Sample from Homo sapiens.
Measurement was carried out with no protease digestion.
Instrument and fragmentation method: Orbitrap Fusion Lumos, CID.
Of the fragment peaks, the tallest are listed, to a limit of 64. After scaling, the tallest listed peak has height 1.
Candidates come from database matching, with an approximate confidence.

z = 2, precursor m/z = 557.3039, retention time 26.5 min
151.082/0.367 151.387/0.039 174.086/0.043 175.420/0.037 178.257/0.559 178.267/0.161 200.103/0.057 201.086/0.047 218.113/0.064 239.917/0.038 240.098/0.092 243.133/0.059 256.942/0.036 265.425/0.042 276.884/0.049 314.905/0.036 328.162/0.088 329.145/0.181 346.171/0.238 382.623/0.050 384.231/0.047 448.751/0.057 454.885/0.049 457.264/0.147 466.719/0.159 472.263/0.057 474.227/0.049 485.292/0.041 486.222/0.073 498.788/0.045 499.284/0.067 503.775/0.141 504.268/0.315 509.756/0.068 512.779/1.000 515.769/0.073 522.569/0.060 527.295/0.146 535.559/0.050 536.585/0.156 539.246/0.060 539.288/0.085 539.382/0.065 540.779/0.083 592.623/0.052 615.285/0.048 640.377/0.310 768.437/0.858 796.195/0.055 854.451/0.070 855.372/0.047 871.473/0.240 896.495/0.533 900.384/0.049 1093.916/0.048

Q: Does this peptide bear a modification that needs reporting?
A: The answer is no.

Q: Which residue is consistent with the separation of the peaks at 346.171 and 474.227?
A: The match is glutamine (Q): gap 128.056, residue mass 128.059.

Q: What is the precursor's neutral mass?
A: Taking the proton mass 1.00728 off the m/z and then multiplying by 2 gives 1112.593 Da.

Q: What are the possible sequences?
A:
#1 IEQRLQQQA 99%

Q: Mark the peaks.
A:
512.78  b8 2+
768.44  b6
896.50  b7
504.27  b8-NH3 2+
640.38  b5
871.47  y7
346.17  y3
329.15  y3-NH3
527.30  b4
503.78  b8-H2O 2+
328.16  y3-H2O
854.45  y7-NH3
218.11  y2
243.13  b2
448.75  b7 2+
200.10  y2-H2O
474.23  y4
201.09  y2-NH3

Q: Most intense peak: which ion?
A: The ion b8 2+ accounts for m/z 512.779: the first 8 residues (IEQRLQQQ), charge 2+.

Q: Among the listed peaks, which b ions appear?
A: b2, b4, b5, b6, b7 and b8.

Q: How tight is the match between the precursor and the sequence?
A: The computed m/z is 557.3042; the error is therefore -0.5 ppm.

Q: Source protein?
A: Transcriptional repressor p66-beta (GATAD2B, Q8WXI9), residues 475 to 483.